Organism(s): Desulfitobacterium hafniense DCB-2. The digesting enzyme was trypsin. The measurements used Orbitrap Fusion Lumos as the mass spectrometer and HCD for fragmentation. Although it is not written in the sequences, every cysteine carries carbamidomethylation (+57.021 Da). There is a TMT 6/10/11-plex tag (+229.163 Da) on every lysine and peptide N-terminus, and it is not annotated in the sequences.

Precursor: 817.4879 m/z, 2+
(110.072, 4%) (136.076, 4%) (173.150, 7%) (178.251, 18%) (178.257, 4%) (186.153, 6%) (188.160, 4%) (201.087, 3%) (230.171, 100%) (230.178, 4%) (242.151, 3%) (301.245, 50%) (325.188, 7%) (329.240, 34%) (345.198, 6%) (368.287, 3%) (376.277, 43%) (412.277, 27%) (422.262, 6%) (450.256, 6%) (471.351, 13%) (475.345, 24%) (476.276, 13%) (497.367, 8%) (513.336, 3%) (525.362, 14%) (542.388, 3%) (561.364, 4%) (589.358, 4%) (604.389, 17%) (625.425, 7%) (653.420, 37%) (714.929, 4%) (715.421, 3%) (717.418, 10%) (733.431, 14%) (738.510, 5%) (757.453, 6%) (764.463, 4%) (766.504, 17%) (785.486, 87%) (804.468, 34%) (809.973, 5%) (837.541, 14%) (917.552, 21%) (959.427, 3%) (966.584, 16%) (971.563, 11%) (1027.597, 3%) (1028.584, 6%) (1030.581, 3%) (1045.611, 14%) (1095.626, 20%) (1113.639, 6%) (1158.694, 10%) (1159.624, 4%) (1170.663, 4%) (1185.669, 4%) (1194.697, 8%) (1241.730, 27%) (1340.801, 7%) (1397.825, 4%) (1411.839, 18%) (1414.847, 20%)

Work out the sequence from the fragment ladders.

The precursor appears at m/z 817.4879 with charge 2+; its neutral mass is 1632.961 Da.

y-ion ladder, read starting at the C-terminus, from H2O plus a proton (19.018):
y1 376.277: +357.259 = K(+229.16)
y2 475.345: +99.068 = V
y3 604.389: +129.044 = E
y4 733.431: +129.042 = E
y5 804.468: +71.037 = A
y6 917.552: +113.084 = L/I
y7 1045.611: +128.059 = Q
y8 1158.694: +113.083 = L/I
From the last y ion up to MH+: 475.27 = a gap, perhaps M(+15.99) + V, after taking off the terminal +229.16

b series, N-terminal end first, starting from the mass of a proton (1.007):
b1 329.240: +328.233 = V with the terminal +229.16
b2 476.276: +147.036 = M(+15.99)
b3 589.358: +113.082 = L/I
b4 717.418: +128.060 = Q
b 1030.581: +313.163 = unidentified residues
b 1159.624: +129.043 = E
(MH+ - H2O) less the final b ion: 456.33 = a gap, perhaps K(+229.16) + V

Result: VM(ox)IQIAEEVK, 1632.953 Da (calculated). Caveat: nothing in these steps tells L from I.

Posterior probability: 0.99
Assigned peaks: y1+ (376.277) | y2+ (475.345) | y3+ (604.389) | y4+ (733.431) | y5+ (804.468) | y6+ (917.552) | y7+ (1045.611) | y8+ (1158.694) | b1+ (329.240) | b2+ (476.276) | b3+ (589.358) | b4+ (717.418) | b7+ (1030.581) | b8+ (1159.624) | y4-H2O+ (715.421) | y7-H2O+ (1027.597) | y7-NH3+ (1028.584) | y9-CH4SO+ (1241.730) | b2-CH4SO+ (412.277) | b3-CH4SO+ (525.362) | b4-CH4SO+ (653.420) | b5-CH4SO+ (766.504) | b6-CH4SO+ (837.541) | b7-CH4SO+ (966.584) | b8-CH4SO+ (1095.626) | b9-CH4SO+ (1194.697) | a1+ (301.245) | a3+ (561.364) | precursor-CH4SO++ (785.486) | cleaved tag (230.171)